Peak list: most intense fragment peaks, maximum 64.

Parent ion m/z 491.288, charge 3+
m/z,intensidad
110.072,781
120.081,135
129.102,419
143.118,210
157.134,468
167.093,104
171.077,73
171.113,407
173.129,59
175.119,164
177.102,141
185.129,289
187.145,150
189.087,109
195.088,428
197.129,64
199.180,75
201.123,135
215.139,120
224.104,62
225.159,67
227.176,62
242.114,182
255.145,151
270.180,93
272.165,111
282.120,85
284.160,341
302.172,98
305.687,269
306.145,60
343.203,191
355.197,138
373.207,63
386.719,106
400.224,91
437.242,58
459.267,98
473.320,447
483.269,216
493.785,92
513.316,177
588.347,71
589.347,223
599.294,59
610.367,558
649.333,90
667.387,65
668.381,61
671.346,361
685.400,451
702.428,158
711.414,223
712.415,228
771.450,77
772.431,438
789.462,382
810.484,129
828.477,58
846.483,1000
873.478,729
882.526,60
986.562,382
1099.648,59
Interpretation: IASTILTSPD(cam)LRK, probability 20%; else IASTILTSPDLRK(cam), probability 10%
The fragments leave the site open.
Annotation, assuming the first: 129.102 [y1-H2O] | 157.134 [a2] | 185.129 [b2] | 284.160 [internal-STI-H2O] | 302.172 [internal-STI] | 343.203 [y5++] | 355.197 [b4-H2O] | 373.207 [b4] | 386.719 [y6++] | 437.242 [y7++] | 493.785 [y8++] | 588.347 [y4] | 667.387 [y5-H2O] | 685.400 [y5] | 772.431 [y6] | 873.478 [y7] | 986.562 [y8] | 1099.648 [y9]

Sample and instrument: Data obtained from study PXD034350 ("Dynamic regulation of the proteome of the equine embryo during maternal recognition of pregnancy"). This one is from Equus caballus. Sample conditions: material: embryo (conceptus). Digestion of the proteins employed trypsin. Note that the data were acquired on Q Exactive HF with HCD fragmentation.